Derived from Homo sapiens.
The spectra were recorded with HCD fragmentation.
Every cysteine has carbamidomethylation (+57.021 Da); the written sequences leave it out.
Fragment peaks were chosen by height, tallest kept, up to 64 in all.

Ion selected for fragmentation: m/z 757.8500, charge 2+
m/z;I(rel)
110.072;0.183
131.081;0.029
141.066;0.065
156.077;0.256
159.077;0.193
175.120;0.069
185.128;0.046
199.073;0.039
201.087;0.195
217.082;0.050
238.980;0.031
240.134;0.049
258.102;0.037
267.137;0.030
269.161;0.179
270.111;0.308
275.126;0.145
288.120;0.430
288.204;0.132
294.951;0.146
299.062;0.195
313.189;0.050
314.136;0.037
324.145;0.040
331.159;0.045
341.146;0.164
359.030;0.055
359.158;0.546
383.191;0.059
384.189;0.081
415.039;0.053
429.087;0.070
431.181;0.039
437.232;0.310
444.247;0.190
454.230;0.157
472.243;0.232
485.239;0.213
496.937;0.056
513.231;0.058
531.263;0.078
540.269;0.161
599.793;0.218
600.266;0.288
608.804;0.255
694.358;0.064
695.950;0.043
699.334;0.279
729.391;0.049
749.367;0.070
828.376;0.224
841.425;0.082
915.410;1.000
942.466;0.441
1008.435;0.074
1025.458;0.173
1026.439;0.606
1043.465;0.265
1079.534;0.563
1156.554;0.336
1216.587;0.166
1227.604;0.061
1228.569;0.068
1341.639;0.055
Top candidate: ASEALQSEVDTDLH
Confidence: 0.99
Mods: none; Chemical formula: C62H99N17O27; Share of listed intensity explained: 64%; Bond coverage: 12 of 13; Protein match: Cell surface glycoprotein CD200 receptor 1 (CD200R1, Q8TD46); Taxon: Homo sapiens; Residues the ladder does not order: A1-S2
Fragment assignments: 915.410 [y8], 1026.439 [y9-17], 359.158 [b4], 288.120 [b3], 1156.554 [y10], 270.111 [b3-18], 600.266 [y5], 699.334 [y6], 1043.465 [y9], 156.077 [y1], 472.243 [b5], 828.376 [y7], 485.239 [y4], 201.087 [EA internal], 159.077 [b2], 444.247 [a5], 110.072 [immonium H], 269.161 [y2], 1025.458 [y9-18], 341.146 [b4-18], 454.230 [b5-18], 384.189 [y3], 141.066 [b2-18], 1227.604 [y11], 513.231 [y9-18^2+], 1341.639 [b13-18], 313.189 [ALQ internal], 217.082 [SE internal], 185.128 [AL internal], 199.073 [SE-18 internal], 431.181 [SEVD internal], 131.081 [a2]